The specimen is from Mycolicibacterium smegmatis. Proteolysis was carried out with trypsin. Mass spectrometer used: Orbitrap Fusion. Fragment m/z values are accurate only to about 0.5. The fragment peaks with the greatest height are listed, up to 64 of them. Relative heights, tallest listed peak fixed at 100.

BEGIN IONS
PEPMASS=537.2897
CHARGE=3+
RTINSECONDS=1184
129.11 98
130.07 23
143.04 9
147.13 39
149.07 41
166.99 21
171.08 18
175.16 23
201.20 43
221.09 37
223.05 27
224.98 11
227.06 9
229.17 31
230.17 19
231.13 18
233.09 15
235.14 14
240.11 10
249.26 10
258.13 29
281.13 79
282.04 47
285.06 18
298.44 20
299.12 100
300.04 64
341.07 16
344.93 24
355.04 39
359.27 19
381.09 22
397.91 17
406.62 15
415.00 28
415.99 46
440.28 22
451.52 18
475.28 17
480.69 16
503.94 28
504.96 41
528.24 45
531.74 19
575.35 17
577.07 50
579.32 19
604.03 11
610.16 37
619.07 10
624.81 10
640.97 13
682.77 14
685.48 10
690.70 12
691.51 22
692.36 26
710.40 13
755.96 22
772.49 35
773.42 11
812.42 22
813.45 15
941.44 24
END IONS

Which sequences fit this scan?
  VETKHDKPTVAEQK [near certain]

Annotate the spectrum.
y1+ +K 147.13
y4+ +AEQ 475.28
y7+ +PTV 772.49
y10++ +HDK 577.07
y11++ +K 640.97
y12++ +T 691.51
y13++ +E 755.96
b2+ +VE 229.17
b5++ +TKH 298.44
b6+ +D 710.40
b11++ 604.03
y1-H2O+ 129.11
b6-H2O+ 692.36
a2+ 201.20
y7+ M+1 773.42

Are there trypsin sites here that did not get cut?
1, C-terminal to K4.

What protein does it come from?
Multifunctional 2-oxoglutarate metabolism enzyme (kgd, A0R2B1), residues 467 to 480.

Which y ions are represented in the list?
y1, y4, y7, y10, y11, y12 and y13.